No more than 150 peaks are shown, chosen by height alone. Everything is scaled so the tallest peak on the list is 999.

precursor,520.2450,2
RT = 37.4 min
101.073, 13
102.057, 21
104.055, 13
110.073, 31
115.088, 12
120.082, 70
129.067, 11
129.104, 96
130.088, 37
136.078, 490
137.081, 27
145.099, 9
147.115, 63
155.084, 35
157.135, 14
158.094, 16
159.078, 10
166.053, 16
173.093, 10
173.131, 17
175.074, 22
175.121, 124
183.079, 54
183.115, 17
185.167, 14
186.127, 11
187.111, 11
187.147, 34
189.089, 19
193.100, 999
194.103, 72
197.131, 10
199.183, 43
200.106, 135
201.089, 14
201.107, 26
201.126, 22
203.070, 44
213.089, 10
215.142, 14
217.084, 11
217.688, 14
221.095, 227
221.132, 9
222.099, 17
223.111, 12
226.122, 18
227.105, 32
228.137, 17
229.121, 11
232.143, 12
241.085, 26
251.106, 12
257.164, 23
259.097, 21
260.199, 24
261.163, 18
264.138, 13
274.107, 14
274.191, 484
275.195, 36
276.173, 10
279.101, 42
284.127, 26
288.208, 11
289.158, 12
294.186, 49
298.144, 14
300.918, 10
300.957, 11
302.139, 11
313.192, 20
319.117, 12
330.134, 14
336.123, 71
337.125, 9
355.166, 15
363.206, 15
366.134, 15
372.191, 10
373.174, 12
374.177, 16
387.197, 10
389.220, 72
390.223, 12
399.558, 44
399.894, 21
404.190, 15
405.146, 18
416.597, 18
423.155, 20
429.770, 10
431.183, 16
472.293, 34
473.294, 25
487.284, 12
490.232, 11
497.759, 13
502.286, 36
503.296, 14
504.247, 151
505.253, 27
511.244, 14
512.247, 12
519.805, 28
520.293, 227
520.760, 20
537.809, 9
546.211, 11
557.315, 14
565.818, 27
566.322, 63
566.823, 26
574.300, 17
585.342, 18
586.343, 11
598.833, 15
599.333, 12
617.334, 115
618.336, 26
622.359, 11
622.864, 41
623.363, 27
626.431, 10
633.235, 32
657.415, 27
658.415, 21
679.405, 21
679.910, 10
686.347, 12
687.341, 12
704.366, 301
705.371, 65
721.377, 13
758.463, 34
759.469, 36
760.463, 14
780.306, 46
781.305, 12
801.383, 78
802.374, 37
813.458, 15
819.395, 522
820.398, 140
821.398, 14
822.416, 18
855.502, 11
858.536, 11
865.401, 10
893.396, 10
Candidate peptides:
1. GYDSLDDVR (99%)
PTMs: none
Molecular formula: C43H66N12O18
Bonds covered: 7 of 8
Observed mass: 1038.475 Da
Assigned peaks: 136.078 -> Imm-Y, 137.081 -> Imm-Y iso1, 158.094 -> y(1)-NH3, 173.131 -> int. SL-CO, 175.074 -> int. DS-CO, 175.121 -> y(1), 183.115 -> int. SL-H2O, 193.100 -> a(2), 194.103 -> a(2) iso1, 201.126 -> int. SL, 203.070 -> int. DS, 221.095 -> b(2), 222.099 -> b(2) iso1, 229.121 -> int. LD, 251.106 -> int. YD-CO, 257.164 -> y(2)-NH3, 274.191 -> y(2), 275.195 -> y(2) iso1, 279.101 -> int. YD, 330.134 -> int. DDV, 336.123 -> b(3), 337.125 -> b(3) iso1, 366.134 -> int. YDS, 372.191 -> y(3)-NH3, 389.220 -> y(3), 390.223 -> y(3) iso1, 405.146 -> b(4)-H2O, 423.155 -> b(4), 431.183 -> int. DSLD, 504.247 -> y(4), 505.253 -> y(4) iso1, 511.244 -> precursor-H2O^2+, 617.334 -> y(5), 618.336 -> y(5) iso1, 687.341 -> y(6)-NH3, 704.366 -> y(6), 705.371 -> y(6) iso1, 801.383 -> y(7)-H2O, 802.374 -> y(7)-NH3, 819.395 -> y(7), 820.398 -> y(7) iso1, 821.398 -> y(7) iso2

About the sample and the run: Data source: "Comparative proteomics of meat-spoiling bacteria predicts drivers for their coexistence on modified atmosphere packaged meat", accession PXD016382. Recorded for this sample: material: bacterial cells; medium: meat simulation medium; time: exponential growth phase. Proteolysis: trypsin. Spectra were acquired by HCD fragmentation; the instrument was Q Exactive HF-X.